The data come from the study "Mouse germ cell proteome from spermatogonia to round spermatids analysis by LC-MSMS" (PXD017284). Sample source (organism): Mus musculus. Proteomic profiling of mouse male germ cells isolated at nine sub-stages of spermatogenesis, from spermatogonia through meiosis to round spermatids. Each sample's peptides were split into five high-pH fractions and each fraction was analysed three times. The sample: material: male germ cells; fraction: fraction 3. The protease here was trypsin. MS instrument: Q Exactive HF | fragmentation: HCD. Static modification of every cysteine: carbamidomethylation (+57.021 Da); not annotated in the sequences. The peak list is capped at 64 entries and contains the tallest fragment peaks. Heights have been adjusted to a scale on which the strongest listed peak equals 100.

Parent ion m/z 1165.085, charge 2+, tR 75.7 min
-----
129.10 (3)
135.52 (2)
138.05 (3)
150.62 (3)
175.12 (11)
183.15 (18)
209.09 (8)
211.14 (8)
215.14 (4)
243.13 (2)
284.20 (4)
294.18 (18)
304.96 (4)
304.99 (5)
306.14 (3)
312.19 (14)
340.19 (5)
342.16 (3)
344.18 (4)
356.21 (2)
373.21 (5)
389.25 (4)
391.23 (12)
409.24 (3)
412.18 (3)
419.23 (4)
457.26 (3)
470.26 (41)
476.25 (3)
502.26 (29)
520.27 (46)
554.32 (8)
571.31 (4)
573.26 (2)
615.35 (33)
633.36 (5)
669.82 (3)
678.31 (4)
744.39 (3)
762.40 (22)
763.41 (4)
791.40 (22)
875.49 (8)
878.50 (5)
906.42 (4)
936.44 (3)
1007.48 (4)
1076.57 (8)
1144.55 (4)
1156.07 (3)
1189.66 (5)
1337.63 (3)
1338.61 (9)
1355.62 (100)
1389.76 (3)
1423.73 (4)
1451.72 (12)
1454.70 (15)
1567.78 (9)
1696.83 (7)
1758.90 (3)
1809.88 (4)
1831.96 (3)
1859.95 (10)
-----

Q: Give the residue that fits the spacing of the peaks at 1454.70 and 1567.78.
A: The gap amounts to 113.08; the matching residue is leucine or isoleucine (L/I) at residue mass 113.08.

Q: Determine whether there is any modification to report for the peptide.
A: Yes. Mods: cyclisation to pyroglutamate on the N-terminus.

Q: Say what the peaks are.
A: y1 +R 175.12, y7 791.40, y8 +D 906.42, y9 +T 1007.48, y10 +H 1144.55, y12 +PN 1355.62, y12(2+) 678.31, y13 +V 1454.70, y14 +L 1567.78, y15 +E 1696.83, y16 +L 1809.88, b2 +(pyro)-QP 209.09, b3 +P 306.14, b4 +L 419.23, b5 +T 520.27, b6 +L 633.36, b7 +E 762.40, b8 +L 875.49, y5-H2O 573.26, y12-H2O 1337.63, y12-NH3 1338.61, y12-NH3(2+) 669.82, b5-H2O 502.26, b6-H2O 615.35, b7-H2O 744.39, a4 391.23, precursor-H2O(2+) 1156.07, int. PL-CO 183.15, int. PL 211.14, int. LT 215.14, int. LE 243.13, int. PLT-H2O 294.18, int. PLT 312.19, int. TLE 344.18, int. PPLT 409.24, int. LTLE 457.26, int. PLTLE 554.32

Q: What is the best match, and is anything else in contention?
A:
#1 (pyro)-QPPLTLELVPNHTDSLNSSQR (near certain)

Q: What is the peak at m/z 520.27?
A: m/z 520.27 is assigned as b5, that is, the first 5 residues (QPPLT), charge 1+.

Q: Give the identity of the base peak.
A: The peak at m/z 1355.62 comes from y12, that is, the last 12 residues (PNHTDSLNSSQR), charge 1+.

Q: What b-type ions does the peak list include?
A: b2, b3, b4, b5, b6, b7 and b8.

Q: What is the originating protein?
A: Ral GTPase-activating protein subunit beta (Ralgapb, Q8BQZ4), residues 1288 to 1308.